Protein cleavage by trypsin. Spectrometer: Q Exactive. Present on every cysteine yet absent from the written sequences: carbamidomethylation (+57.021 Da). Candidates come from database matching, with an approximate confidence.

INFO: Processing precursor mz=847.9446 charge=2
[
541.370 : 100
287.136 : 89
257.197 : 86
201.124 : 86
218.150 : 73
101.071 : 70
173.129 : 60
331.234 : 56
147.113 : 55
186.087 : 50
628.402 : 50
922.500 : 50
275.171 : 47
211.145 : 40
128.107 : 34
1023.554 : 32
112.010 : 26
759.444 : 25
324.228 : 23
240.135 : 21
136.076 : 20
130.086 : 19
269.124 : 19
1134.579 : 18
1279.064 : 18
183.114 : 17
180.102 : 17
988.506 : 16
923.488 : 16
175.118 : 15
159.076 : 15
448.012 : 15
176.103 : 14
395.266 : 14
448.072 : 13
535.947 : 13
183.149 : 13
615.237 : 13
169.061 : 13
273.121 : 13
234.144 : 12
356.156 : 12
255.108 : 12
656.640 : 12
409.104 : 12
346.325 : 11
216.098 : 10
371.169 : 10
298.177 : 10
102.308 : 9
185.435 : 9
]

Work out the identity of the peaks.
147.113 -> y1 +K | 218.150 -> y2 +A | 331.234 -> y3 +L | 541.370 -> y5 +PL | 628.402 -> y6 +S | 759.444 -> y7 +M | 922.500 -> y8 +Y | 1023.554 -> y9 +T | 201.124 -> b2 +VT | 130.086 -> y1-NH3 | 1134.579 -> y10-NH3 | 183.114 -> b2-H2O | 240.135 -> b3-H2O | 173.129 -> a2 | 159.076 -> int TG | 183.149 -> int PL-CO | 186.087 -> int GQ | 211.145 -> int PL | 216.098 -> int QS | 255.108 -> int GQS-H2O | 269.124 -> int TGQ-H2O | 273.121 -> int GQS | 287.136 -> int TGQ | 298.177 -> int SPL | 324.228 -> int PLL | 395.266 -> int PLLA | 101.071 -> imm(Q) | 136.076 -> imm(Y)

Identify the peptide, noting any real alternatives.
VTGQSAQTYMSPLLAK (prob. 0.99)

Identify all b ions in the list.
b2.

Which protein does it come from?
Chaperone protein ClpB (clpB, S6A8C1, Treponema pedis), residues 74 to 89.

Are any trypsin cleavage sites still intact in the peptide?
No, none.